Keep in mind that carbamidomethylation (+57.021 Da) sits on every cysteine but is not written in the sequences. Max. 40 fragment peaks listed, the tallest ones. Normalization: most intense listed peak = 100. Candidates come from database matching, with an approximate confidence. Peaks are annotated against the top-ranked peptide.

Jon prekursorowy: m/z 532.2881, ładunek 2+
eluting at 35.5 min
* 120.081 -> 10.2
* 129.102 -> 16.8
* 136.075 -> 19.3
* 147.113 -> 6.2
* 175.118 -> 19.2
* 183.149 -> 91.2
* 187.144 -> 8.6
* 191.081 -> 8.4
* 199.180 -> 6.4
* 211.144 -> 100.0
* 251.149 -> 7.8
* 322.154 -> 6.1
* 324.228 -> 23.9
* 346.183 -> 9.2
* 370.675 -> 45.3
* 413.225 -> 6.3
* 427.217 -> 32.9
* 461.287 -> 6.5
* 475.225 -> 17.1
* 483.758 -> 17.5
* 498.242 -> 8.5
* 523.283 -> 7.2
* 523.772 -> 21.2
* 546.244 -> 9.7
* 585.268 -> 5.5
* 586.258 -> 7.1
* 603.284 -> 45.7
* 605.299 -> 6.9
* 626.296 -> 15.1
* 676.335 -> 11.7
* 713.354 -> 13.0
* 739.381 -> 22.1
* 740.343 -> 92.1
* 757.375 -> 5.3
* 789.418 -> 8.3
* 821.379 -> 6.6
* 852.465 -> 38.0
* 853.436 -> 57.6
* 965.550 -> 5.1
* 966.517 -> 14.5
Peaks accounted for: 175.118 y1, 183.149 a2, 211.144 b2, 251.149 internal-IH, 324.228 b3, 346.183 y3, 370.675 y6²⁺, 427.217 y7²⁺, 461.287 b4, 475.225 y4, 483.758 y8²⁺, 523.283 p-H2O²⁺, 523.772 p-NH3²⁺, 585.268 y5-H2O, 586.258 y5-NH3, 603.284 y5, 740.343 y6, 966.517 y8
ID: PLIHQEGNR
Conf.: fairly high, 90%
Other possibilities: none
PTMs: none
Theoretical neutral mass: 1062.5570 Da
Mass error: +4.3 ppm
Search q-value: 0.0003
Source protein: AH receptor-interacting protein (Aip, G3I3Z1)
Protein positions: 180-188
Taxon: Cricetulus griseus
Measured neutral mass: 1062.562 Da
Cleavage: one end was not made by the enzyme

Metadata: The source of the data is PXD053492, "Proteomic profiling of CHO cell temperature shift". The sample is from Cricetulus griseus. Conditions of this sample: strain: CHO-K1 (monoclonal antibody producing); material: cells; medium: SFM-II; treatment: 37 °C (no shift). Peptides were generated by digestion with trypsin. Instrument and fragmentation method: Orbitrap Eclipse, HCD.